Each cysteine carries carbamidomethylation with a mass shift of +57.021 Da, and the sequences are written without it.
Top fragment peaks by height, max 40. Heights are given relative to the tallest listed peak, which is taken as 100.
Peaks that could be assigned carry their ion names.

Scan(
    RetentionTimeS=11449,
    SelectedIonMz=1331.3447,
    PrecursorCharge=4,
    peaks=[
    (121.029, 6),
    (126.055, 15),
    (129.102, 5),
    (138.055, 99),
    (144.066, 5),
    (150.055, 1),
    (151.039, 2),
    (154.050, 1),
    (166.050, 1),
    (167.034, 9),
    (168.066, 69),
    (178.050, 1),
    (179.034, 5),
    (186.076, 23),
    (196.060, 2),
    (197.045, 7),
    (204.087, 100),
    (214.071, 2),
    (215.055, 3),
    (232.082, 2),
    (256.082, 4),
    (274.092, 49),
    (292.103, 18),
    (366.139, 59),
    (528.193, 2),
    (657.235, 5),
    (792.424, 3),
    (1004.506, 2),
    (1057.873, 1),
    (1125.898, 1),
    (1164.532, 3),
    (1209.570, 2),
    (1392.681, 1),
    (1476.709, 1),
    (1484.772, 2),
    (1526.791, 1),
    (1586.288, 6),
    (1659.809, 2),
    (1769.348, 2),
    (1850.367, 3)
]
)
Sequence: unassigned
Neutral mass: 5321.350 Da

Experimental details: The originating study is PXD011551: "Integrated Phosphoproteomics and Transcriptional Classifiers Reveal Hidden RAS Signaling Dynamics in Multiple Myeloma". The sample derives from Homo sapiens. Experimental condition: health: multiple myeloma; strain: MM.1S; extract: phosphopeptide enrichment (Fe3+-IMAC). Protease for the digest: trypsin. Fragmentation was carried out by HCD, with Q Exactive Plus as the instrument.